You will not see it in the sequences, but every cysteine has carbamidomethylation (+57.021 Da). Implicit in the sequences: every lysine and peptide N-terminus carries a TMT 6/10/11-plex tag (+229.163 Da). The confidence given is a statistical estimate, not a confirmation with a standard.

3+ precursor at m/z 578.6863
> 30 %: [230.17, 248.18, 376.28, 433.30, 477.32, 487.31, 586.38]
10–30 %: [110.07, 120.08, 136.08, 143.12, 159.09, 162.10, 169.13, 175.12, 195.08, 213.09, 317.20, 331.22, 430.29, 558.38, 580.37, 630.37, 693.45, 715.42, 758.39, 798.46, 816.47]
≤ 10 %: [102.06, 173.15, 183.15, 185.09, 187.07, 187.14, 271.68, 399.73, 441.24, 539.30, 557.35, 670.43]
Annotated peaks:
m/z 230.17: cleaved tag
m/z 376.28: y1
m/z 477.32: y2
m/z 487.31: b3
m/z 586.38: b4
m/z 715.42: b5
m/z 798.46: b6-H2O
m/z 816.47: b6
m/z 430.29: b2
m/z 558.38: a4
m/z 317.20: b1
m/z 102.06: immonium E
Possible identities:
1. SLGVETLGGITTK (confidence 0.99)
Mods: only the fixed ones; Molecular formula: C71[13C]8H138N16[15N]2O24; Mass error: +1.7 ppm; Matched intensity: 50%; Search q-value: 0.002; Organism: Emiliania huxleyi; Cleavage: one end was not made by the enzyme; Order not fixed by the main ion series: L7-T11

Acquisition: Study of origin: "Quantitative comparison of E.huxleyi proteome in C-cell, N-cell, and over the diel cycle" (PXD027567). Sample origin: Emiliania huxleyi. Enzyme used for proteolysis: trypsin. The instrument was Q Exactive HF, and the fragmentation method was HCD.